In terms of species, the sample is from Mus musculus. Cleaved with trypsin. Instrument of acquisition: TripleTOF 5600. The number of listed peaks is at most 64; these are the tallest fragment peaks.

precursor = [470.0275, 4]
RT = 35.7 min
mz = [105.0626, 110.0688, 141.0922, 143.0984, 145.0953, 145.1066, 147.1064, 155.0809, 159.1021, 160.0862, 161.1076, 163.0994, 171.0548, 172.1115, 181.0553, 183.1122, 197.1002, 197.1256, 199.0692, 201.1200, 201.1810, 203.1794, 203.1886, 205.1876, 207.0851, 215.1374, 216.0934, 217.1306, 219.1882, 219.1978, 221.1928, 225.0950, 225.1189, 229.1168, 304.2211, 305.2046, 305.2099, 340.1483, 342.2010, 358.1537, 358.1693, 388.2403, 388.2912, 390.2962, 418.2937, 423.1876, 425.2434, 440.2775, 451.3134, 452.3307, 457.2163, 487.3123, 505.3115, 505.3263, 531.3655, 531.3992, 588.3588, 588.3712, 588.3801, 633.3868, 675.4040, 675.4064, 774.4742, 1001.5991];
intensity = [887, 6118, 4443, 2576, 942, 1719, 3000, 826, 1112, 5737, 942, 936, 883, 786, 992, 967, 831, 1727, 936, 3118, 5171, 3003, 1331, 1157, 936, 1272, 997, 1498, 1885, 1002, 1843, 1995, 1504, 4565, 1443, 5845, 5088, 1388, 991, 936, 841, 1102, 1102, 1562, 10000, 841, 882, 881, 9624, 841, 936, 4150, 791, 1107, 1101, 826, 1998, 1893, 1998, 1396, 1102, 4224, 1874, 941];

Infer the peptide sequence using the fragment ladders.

The precursor at m/z 470.0275 with charge 4+ has a neutral mass of 1876.081 Da.

Reading from the C-terminal end, the y series starts at water plus a proton (19.018):
y1 451.3134: +432.2956 = K(+304.21)
y2 588.3801: +137.0667 = H
y3 675.4064: +87.0263 = S
y4 774.4742: +99.0678 = V
Last y -> MH+ (whole peptide): 1102.61 = unidentified residues

With a proton (1.007) as the starting point, the b ladder from the N-terminus reads:
b1 418.2937: +417.2864 = L/I with the terminal +304.21
b2 505.3263: +87.0326 = S
b3 633.3868: +128.0605 = Q

Given the precursor mass, the b ion at 633.3868 and the y ion at 774.4742 break bonds that are 470.23 apart: unidentified residues

Reading, N- to C-terminus: [+304.2054]-LSQ[470.23 Da]VSHK[+304.2054] (unresolved stretches are given as masses). L is written for L/I.

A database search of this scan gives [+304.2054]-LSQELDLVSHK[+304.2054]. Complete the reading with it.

ELDL accounts for the 470.23 gap (calc. 470.238).
The peptide's calculated mass is 1876.088 Da.

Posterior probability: 0.99
Ion assignments:
* 418.29 = b1
* 451.31 = y1
* 110.07 = imm(H)
* 305.21 = whole tag
* 675.41 = y3
* 487.31 = b2-H2O
* 588.38 = y2
* 774.47 = y4
* 390.30 = a1
* 633.39 = b3
* 505.33 = b2
* 342.20 = internal LDL